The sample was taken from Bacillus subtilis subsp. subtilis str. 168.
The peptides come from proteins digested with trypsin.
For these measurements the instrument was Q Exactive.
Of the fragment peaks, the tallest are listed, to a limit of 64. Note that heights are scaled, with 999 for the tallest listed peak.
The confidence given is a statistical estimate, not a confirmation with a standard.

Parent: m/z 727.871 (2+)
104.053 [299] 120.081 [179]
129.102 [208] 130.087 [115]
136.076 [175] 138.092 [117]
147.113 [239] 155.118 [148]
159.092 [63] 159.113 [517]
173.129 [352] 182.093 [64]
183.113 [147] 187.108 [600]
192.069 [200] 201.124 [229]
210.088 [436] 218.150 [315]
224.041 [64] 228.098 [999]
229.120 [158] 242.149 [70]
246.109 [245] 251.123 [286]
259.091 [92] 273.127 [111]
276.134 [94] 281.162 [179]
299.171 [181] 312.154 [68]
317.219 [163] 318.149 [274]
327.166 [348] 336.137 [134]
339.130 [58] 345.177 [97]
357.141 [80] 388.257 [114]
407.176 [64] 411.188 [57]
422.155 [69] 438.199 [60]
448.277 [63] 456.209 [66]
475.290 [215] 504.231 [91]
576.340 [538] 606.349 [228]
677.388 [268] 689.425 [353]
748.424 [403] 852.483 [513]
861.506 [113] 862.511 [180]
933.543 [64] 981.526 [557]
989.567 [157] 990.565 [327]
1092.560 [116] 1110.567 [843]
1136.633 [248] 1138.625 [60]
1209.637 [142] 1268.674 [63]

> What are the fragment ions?
147.113 (y(1) +K), 218.150 (y(2) +A), 317.219 (y(3) +V), 388.257 (y(4) +A), 475.290 (y(5) +S), 576.340 (y(6) +T), 689.425 (y(7) +I), 852.483 (y(8) +Y), 981.526 (y(9) +E), 1110.567 (y(10) +E), 1209.637 (y(11) +V), 246.109 (b(3) +GST), 345.177 (b(4) +V), 129.102 (y(1)-H2O), 130.087 (y(1)-NH3), 201.124 (y(2)-NH3), 1092.560 (y(10)-H2O), 228.098 (b(3)-H2O), 327.166 (b(4)-H2O), 456.209 (b(5)-H2O), 229.120 (int(VE)), 242.149 (int(AVA)), 259.091 (int(EE)), 422.155 (int(EEY)), 136.076 (immonium Y)

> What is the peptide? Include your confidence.
GSTVEEYITSAVAK (prob. 99%)